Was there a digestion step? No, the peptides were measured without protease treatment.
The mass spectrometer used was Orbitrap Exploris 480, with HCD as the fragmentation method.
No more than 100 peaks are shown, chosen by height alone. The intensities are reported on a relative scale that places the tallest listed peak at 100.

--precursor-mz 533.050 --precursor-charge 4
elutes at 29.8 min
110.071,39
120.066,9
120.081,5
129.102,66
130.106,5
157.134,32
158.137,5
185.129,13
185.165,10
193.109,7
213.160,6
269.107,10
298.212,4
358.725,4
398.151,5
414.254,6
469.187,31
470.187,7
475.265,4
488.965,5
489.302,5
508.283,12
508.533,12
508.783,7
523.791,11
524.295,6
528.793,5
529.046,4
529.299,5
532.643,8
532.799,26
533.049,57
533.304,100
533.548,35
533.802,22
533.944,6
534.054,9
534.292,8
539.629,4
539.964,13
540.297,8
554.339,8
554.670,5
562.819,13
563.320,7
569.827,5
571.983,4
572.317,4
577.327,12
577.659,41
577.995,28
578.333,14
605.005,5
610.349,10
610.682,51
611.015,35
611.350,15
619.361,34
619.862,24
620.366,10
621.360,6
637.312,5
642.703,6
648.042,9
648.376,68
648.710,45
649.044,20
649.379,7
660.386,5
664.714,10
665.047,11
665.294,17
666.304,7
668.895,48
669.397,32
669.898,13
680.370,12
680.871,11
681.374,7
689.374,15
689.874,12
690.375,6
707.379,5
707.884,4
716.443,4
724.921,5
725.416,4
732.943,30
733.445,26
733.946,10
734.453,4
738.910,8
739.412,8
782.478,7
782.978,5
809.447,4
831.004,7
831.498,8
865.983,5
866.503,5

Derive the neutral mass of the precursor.
2128.171 Da, from (m/z − 1.00728) × 4.

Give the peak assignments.
* 475.265 = y(4)
* 716.443 = y(6) +LK
* 358.725 = y(6)++
* 562.819 = y(9)++ +HRD
* 619.361 = y(10)++ +I
* 668.895 = y(11)++ +V
* 732.943 = y(12)++ +K
* 488.965 = y(12)+++
* 782.478 = y(13)++ +V
* 831.004 = y(14)++ +P
* 554.339 = y(14)+++
* 664.714 = y(17)+++ +MEA
* 269.107 = b(2) +HM
* 398.151 = b(3) +E
* 469.187 = b(4) +A
* 707.379 = b(12)++
* 660.386 = y(11)-NH3++
* 528.793 = parent-NH3++++
* 533.049 = parent++++
* 110.071 = imm H
* 470.187 = b(4) isotope
* 489.302 = y(12)+++ isotope
* 529.046 = parent-NH3++++ isotope
* 529.299 = parent-NH3++++ 2nd isotope
* 533.304 = parent++++ isotope
* 554.670 = y(14)+++ isotope
* 563.320 = y(9)++ isotope
* 619.862 = y(10)++ isotope
* 620.366 = y(10)++ 2nd isotope
* 665.047 = y(17)+++ isotope
* 669.397 = y(11)++ isotope
* 669.898 = y(11)++ 2nd isotope
* 707.884 = b(12)++ isotope
* 733.445 = y(12)++ isotope
* 733.946 = y(12)++ 2nd isotope
* 734.453 = y(12)++ 3rd isotope
* 782.978 = y(13)++ isotope

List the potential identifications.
{"HMEAPVKVIHRDLKSRNV": "secure, 99%"}